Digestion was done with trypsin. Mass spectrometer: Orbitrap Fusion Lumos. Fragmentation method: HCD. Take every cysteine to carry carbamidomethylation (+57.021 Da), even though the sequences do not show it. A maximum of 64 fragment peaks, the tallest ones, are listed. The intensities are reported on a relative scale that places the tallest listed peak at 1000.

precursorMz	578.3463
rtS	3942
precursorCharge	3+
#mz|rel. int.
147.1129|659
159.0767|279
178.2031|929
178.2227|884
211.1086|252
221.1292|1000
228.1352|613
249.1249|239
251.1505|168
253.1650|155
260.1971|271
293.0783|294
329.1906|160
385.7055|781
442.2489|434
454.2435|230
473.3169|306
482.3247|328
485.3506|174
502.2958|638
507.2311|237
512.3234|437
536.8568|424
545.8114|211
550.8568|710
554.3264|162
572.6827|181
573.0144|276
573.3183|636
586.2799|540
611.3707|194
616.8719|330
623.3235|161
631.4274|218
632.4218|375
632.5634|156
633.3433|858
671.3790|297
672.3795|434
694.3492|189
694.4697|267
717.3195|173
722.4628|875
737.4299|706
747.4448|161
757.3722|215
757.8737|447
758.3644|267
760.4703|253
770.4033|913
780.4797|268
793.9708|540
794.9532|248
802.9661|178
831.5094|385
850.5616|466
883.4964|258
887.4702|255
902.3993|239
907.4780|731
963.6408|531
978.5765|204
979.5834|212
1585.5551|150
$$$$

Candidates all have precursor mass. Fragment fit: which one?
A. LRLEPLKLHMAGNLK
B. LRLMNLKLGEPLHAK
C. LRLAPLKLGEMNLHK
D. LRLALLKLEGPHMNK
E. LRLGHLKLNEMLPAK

A fits best. How many b and y ions does each candidate match? 17 for A, 2 for B, 2 for C, 2 for D and 2 for E.

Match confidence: 0.99
Fragment annotation:
147.1129: y1+
228.1352: NL internal
251.1505: LH internal
253.1650: b2-NH3+
260.1971: y2+
385.7055: y7++
442.2489: y8++
473.3169: b8-H2O++
482.3247: b8++
502.2958: y5+
512.3234: b4+
550.8568: b9++
554.3264: y10-NH3++
572.6827: parent-NH3+++
573.0144: parent-NH3+++ iso1
611.3707: y11++
633.3433: y6+
694.4697: a6+
722.4628: b6+
737.4299: b13++
770.4033: y7+
793.9708: b14++
850.5616: b7+
883.4964: y8+
963.6408: b8+